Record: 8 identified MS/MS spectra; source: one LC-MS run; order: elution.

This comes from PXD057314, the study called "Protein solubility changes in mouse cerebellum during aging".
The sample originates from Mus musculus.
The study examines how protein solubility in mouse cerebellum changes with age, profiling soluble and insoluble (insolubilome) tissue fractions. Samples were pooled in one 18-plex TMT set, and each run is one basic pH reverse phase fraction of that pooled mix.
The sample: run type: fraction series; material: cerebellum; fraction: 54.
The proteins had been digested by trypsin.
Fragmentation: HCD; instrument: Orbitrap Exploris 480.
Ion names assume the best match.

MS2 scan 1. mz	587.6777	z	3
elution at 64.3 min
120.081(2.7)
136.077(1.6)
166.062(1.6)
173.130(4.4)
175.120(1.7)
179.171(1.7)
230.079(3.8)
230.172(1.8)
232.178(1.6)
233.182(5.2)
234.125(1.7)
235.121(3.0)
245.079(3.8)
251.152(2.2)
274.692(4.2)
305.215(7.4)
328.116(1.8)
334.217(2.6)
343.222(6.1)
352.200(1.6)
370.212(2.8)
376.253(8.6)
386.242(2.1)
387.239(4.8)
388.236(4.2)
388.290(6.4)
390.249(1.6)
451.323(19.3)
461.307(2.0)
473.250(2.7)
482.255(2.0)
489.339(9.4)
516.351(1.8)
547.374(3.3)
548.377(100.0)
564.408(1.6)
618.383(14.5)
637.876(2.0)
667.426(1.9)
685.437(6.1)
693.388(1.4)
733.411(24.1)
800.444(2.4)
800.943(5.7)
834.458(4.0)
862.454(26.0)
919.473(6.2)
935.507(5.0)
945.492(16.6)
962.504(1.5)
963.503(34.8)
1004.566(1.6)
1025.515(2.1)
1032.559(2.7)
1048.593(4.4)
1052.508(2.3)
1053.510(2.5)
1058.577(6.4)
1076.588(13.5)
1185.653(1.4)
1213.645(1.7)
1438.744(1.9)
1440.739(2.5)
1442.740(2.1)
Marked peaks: 451.323 -> y1 | 548.377 -> y2 | 274.692 -> y2++ | 685.437 -> y3 | 343.222 -> y3++ | 693.388 -> y9++ | 376.253 -> b1 | 489.339 -> b2 | 618.383 -> b3 | 733.411 -> b4 | 862.454 -> b5 | 963.503 -> b6 | 1076.588 -> b7 | 1213.645 -> b8 | 667.426 -> y3-H2O | 945.492 -> b6-H2O | 1058.577 -> b7-H2O | 834.458 -> a5 | 935.507 -> a6 | 1048.593 -> a7 | 1185.653 -> a8 | 235.121 -> internal HP | 245.079 -> internal ED | 251.152 -> internal LH | 352.200 -> internal TLH | 305.215 -> whole tag
Proposed peptides:
1. (tmtpro)-ALEDETLHPK(tmtpro) (prob. 0.99)
Molecular formula: C66[13C]14H131N15[15N]4O24 | Error: +8.4 ppm | Cleavages seen: 9 of 9 | Neutral mass: 1760.011 Da

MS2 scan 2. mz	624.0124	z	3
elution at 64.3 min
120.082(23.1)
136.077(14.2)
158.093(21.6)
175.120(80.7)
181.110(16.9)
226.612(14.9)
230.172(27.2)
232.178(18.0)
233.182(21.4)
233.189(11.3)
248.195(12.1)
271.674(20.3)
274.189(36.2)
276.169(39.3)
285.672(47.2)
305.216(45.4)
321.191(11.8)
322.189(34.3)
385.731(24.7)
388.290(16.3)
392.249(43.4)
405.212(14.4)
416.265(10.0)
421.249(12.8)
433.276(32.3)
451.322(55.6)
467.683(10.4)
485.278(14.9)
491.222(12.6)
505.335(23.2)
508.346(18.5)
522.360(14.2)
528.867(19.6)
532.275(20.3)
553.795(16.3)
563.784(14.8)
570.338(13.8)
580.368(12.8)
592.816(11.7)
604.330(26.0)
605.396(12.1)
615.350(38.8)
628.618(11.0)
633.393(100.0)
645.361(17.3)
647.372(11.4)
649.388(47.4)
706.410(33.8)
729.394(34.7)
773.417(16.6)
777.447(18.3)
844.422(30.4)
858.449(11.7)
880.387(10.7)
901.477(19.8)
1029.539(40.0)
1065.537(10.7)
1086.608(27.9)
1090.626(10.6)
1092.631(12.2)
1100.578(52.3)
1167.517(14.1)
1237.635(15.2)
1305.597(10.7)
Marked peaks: 175.120 -> y1 | 274.189 -> y2 | 532.275 -> y4 | 645.361 -> y5 | 773.417 -> y6 | 901.477 -> y7 | 1029.539 -> y8 | 1100.578 -> y9 | 1237.635 -> y10 | 392.249 -> b1 | 505.335 -> b2 | 633.393 -> b3 | 385.731 -> b4++ | 421.249 -> b5++ | 485.278 -> b6++ | 158.093 -> y1-NH3 | 604.330 -> b8-H2O++ | 605.396 -> a3 | 305.216 -> whole tag
Proposed peptides:
1. (tmtpro)-SLQHAQQQLEEVR (prob. 0.99)
Molecular formula: C73[13C]7H133N23[15N]2O26 | Error: +6.7 ppm | Cleavages seen: 11 of 12 | Neutral mass: 1869.015 Da

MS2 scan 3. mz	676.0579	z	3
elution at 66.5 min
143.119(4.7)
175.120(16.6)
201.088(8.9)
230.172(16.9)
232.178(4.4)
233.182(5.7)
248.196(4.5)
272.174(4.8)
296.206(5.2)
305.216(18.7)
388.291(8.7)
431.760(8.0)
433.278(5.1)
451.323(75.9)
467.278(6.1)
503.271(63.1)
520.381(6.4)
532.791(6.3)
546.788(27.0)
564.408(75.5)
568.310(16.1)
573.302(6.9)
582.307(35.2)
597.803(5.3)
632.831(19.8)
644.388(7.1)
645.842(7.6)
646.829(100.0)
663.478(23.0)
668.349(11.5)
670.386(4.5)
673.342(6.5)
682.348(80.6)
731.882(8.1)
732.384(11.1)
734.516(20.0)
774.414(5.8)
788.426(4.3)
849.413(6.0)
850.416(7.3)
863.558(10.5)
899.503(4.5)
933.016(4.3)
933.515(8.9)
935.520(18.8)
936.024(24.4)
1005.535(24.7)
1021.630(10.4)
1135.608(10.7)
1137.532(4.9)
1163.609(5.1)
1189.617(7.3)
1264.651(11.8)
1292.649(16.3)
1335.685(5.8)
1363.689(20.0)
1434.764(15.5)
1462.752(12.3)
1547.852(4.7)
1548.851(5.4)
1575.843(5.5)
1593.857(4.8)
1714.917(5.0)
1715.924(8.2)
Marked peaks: 451.323 -> y1 | 564.408 -> y2 | 663.478 -> y3 | 734.516 -> y4 | 863.558 -> y5 | 1021.630 -> y7 | 1005.535 -> b6 | 503.271 -> b6++ | 546.788 -> b7++ | 1163.609 -> b8 | 582.307 -> b8++ | 1292.649 -> b9 | 646.829 -> b9++ | 1363.689 -> b10 | 682.348 -> b10++ | 1462.752 -> b11 | 731.882 -> b11++ | 1575.843 -> b12 | 788.426 -> b12++ | 774.414 -> b4-NH3 | 573.302 -> b8-H2O++ | 673.342 -> b10-H2O++ | 1135.608 -> a8 | 1264.651 -> a9 | 1335.685 -> a10 | 1434.764 -> a11 | 1547.852 -> a12 | 670.386 -> p-NH3+++ | 201.088 -> internal AE | 305.216 -> whole tag | 732.384 -> b11++ iso1 | 1548.851 -> a12 iso1
Proposed peptides:
1. (tmtpro)-RSENVDSAEAVLK(tmtpro) (prob. 0.99)
Molecular formula: C74[13C]14H150N20[15N]4O29 | Error: +8.2 ppm | Cleavages seen: 7 of 12 | Neutral mass: 2025.152 Da

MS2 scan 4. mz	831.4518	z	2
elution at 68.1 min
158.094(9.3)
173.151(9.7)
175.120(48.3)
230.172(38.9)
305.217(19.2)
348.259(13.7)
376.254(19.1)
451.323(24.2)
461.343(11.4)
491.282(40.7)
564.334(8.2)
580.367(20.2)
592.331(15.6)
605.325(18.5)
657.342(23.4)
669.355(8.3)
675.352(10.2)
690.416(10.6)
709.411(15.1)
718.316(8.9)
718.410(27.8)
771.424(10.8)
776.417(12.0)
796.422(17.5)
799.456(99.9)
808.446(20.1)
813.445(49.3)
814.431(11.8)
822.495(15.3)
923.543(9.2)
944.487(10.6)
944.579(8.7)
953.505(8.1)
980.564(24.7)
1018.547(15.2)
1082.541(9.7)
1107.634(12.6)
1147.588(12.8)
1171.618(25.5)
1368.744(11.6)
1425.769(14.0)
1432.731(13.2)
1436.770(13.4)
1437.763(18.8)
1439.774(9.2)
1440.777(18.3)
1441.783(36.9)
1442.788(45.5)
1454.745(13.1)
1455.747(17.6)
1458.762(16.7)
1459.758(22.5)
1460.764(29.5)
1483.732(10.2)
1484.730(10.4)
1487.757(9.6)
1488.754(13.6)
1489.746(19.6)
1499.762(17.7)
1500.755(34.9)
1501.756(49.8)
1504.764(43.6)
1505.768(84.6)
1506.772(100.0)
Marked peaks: 451.323 -> y1 | 580.367 -> y2 | 709.411 -> y3 | 822.495 -> y4 | 923.543 -> y5 | 1171.618 -> y7 | 376.254 -> b1 | 491.282 -> b2 | 592.331 -> b3 | 953.505 -> b6 | 1082.541 -> b7 | 1107.634 -> y7-CH4SO | 776.417 -> b5-CH4SO | 1018.547 -> b7-CH4SO | 1147.588 -> b8-CH4SO | 348.259 -> a1 | 564.334 -> a3 | 799.456 -> p-CH4SO++ | 305.217 -> whole tag
Proposed peptides:
1. (tmtpro)-ADTM(ox)TLEEK(tmtpro) (prob. 0.99)
Molecular formula: C58[13C]14H122N12[15N]4O25S | Error: +3.1 ppm | Cleavages seen: 8 of 8 | Neutral mass: 1660.889 Da

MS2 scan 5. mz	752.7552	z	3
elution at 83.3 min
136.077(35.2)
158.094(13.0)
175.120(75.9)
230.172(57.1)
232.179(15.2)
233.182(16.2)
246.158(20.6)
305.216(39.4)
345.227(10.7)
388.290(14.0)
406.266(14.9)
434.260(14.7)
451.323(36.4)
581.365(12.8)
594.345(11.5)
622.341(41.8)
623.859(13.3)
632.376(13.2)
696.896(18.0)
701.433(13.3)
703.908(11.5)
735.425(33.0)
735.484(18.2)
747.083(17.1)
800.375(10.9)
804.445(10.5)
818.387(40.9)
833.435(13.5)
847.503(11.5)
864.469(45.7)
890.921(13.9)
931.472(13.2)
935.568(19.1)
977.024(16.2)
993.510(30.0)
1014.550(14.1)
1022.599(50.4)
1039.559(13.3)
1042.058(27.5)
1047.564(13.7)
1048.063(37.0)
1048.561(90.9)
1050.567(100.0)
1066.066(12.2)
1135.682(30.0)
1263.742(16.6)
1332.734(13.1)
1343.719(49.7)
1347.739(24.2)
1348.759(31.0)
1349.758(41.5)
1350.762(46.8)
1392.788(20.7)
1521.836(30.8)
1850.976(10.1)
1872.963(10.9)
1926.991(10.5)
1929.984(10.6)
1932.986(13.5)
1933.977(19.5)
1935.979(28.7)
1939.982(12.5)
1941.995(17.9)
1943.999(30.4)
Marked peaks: 175.120 -> y1 | 735.484 -> y3 | 935.568 -> y5 | 1022.599 -> y6 | 1135.682 -> y7 | 1263.742 -> y8 | 632.376 -> y8++ | 1392.788 -> y9 | 696.896 -> y9++ | 1521.836 -> y10 | 1850.976 -> y13 | 406.266 -> b1 | 622.341 -> b3 | 735.425 -> b4 | 864.469 -> b5 | 993.510 -> b6 | 158.094 -> y1-NH3 | 847.503 -> y4-NH3 | 623.859 -> y8-NH3++ | 594.345 -> a3 | 747.083 -> p-NH3+++ | 305.216 -> whole tag
Proposed peptides:
1. (tmtpro)-TSELEEQLSAEK(tmtpro)QR (prob. 0.99)
Molecular formula: C83[13C]14H164N22[15N]4O34 | Error: +8.1 ppm | Cleavages seen: 10 of 13 | Neutral mass: 2255.244 Da

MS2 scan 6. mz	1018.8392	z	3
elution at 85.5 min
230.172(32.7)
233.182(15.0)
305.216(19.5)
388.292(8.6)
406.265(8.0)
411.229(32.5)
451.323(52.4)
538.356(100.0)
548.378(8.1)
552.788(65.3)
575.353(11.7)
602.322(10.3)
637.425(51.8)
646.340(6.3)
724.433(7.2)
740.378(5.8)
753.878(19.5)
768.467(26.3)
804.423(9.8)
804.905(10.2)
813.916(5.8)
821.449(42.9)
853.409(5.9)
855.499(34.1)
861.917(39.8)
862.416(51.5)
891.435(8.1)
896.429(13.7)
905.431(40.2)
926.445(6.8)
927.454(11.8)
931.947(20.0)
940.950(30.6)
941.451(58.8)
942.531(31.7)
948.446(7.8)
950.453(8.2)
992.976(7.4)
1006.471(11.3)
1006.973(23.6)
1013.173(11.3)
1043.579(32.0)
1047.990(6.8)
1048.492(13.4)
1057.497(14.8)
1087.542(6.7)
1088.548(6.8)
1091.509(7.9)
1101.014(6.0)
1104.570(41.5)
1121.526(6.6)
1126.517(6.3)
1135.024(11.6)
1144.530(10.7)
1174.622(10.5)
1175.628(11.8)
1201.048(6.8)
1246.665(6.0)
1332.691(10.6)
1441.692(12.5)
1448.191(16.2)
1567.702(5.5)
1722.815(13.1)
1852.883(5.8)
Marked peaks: 451.323 -> y1 | 538.356 -> y2 | 637.425 -> y3 | 768.467 -> y4 | 855.499 -> y5 | 942.531 -> y6 | 1043.579 -> y7 | 1174.622 -> y8 | 1332.691 -> y10 | 926.445 -> y15++ | 406.265 -> b1 | 821.449 -> b5 | 411.229 -> b5++ | 1104.570 -> b8 | 552.788 -> b8++ | 602.322 -> b9++ | 753.878 -> b12++ | 1722.815 -> b14 | 861.917 -> b14++ | 905.431 -> b15++ | 940.950 -> b16++ | 1006.471 -> b17++ | 804.423 -> b5-NH3 | 1087.542 -> b8-NH3 | 853.409 -> b14-NH3++ | 896.429 -> b15-H2O++ | 931.947 -> b16-H2O++ | 1047.990 -> b18-H2O++ | 1091.509 -> b19-H2O++ | 1135.024 -> b20-H2O++ | 1013.173 -> p-NH3+++ | 305.216 -> whole tag | 862.416 -> b14++ iso1 | 941.451 -> b16++ iso1 | 1006.973 -> b17++ iso1 | 1048.492 -> b18-H2O++ iso1 | 1088.548 -> b8-NH3 iso1 | 1175.628 -> y8 iso1
Proposed peptides:
1. (tmtpro)-TSGRDPADVSSETDSAMTSSMVSK(tmtpro) (prob. 0.99)
Molecular formula: C111[13C]14H210N30[15N]4O49S2 | Error: +5.9 ppm | Cleavages seen: 15 of 23 | Neutral mass: 3053.496 Da

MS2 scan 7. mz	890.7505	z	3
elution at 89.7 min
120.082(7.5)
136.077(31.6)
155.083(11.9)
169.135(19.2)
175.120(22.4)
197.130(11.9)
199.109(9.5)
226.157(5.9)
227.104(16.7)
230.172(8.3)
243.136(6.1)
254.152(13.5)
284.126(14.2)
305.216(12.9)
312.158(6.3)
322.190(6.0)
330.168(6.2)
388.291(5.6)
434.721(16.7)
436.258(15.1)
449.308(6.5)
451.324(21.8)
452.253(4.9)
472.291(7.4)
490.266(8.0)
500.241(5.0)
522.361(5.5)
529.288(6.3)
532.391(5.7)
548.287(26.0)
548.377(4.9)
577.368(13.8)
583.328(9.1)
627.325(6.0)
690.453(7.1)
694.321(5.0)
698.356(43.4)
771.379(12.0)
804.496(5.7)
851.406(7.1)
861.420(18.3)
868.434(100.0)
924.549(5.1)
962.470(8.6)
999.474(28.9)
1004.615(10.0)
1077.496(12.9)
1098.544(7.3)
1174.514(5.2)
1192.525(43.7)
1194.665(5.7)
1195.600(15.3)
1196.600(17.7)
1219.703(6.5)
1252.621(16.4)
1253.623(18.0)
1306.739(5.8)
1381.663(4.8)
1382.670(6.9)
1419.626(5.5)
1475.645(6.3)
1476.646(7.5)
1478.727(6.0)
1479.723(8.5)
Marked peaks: 175.120 -> y1 | 490.266 -> y4 | 627.325 -> y5 | 771.379 -> y7 | 868.434 -> y8 | 434.721 -> y8++ | 999.474 -> y9 | 500.241 -> y9++ | 1098.544 -> y10 | 1195.600 -> y11 | 1252.621 -> y12 | 1381.663 -> y13 | 1478.727 -> y14 | 436.258 -> b1 | 583.328 -> b2 | 698.356 -> b3 | 861.420 -> b4 | 962.470 -> b5 | 1077.496 -> b6 | 1192.525 -> b7 | 1475.645 -> b10 | 851.406 -> y8-NH3 | 1174.514 -> b7-H2O | 155.083 -> internal GP | 169.135 -> internal PV-CO | 197.130 -> internal PV | 199.109 -> internal PE-CO | 227.104 -> internal PE | 254.152 -> internal GPV | 284.126 -> internal PEG | 120.082 -> imm F | 136.077 -> imm Y | 305.216 -> whole tag | 1196.600 -> y11 iso1 | 1253.623 -> y12 iso1 | 1382.670 -> y13 iso1 | 1476.646 -> b10 iso1 | 1479.723 -> y14 iso1
Proposed peptides:
1. (tmtpro)-MFDYTDDPEGPVMPGSHSVER (prob. 0.99)
Molecular formula: C109[13C]7H173N27[15N]2O39S2 | Error: +8.8 ppm | Cleavages seen: 17 of 20 | Neutral mass: 2669.230 Da

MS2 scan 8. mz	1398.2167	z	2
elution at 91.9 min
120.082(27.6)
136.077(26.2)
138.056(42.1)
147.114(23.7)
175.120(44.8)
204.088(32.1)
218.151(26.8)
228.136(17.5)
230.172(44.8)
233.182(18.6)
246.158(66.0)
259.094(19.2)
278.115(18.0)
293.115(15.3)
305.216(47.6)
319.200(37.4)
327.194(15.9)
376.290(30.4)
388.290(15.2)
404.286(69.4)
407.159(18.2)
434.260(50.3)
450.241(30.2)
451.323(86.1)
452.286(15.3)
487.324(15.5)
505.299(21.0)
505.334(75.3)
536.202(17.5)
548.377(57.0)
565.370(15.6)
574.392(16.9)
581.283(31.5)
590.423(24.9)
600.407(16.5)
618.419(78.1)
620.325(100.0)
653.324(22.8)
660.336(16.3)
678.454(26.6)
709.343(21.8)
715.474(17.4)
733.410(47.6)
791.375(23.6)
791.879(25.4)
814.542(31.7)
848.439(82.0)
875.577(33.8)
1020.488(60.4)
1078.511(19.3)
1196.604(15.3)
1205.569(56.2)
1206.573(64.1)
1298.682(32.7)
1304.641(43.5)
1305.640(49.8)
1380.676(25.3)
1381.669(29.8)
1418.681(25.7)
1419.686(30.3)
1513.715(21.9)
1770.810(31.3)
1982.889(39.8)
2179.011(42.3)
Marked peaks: 175.120 -> y1 | 246.158 -> y2 | 660.336 -> y6 | 404.286 -> b1 | 505.334 -> b2 | 618.419 -> b3 | 715.474 -> b4 | 814.542 -> b5 | 487.324 -> b2-H2O | 600.407 -> b3-H2O | 376.290 -> a1 | 590.423 -> a3 | 120.082 -> imm F | 136.077 -> imm Y | 305.216 -> whole tag
Proposed peptides:
1. (tmtpro)-VTLPVPDQEGQEEFYVLGEDAR (prob. 0.90)
Molecular formula: C118[13C]7H192N28[15N]2O42 | Error: +7.2 ppm | Cleavages seen: 8 of 21 | Neutral mass: 2794.419 Da